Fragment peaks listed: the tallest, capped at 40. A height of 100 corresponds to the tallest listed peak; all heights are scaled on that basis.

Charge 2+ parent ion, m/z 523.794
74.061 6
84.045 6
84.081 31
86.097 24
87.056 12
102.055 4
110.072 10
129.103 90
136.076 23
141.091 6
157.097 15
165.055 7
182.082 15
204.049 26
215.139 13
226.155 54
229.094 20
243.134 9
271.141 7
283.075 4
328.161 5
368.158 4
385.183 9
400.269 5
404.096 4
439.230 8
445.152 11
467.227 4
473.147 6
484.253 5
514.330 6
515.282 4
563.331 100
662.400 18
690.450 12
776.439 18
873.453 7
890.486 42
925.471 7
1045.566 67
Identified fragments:
ion	m/z
y1	182.082
y4	563.331
y5	662.400
y6	776.439
y7	890.486
b2	157.097
b3	271.141
b4	385.183
b5	484.253
y7-NH3	873.453
b4-NH3	368.158
b5-NH3	467.227
a2	129.103
prec-NH3^2+	515.282
int. PK	226.155
int. NN	229.094
int. VNN	328.161
imm(K-NH3)	84.081
imm(N)	87.056
imm(Y)	136.076
First choice: GVNNVPKRY
Match probability: 99%
Molecular formula: C46H75N15O13
Explained intensity: 67%
Backbone bonds with an ion: 5 of 8
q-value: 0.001
Protein match: Protein SPT2 homolog (SPTY2D1, Q68D10)
Taxon: Homo sapiens
Residues the ladder does not order: G1-V2, P6-R8

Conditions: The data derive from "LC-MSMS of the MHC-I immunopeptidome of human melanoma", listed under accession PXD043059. Source species: Homo sapiens. Sample details: extract: MHC class I immunoprecipitated peptides. Digestion protocol: none (no protease). Spectrometer: orbitrap.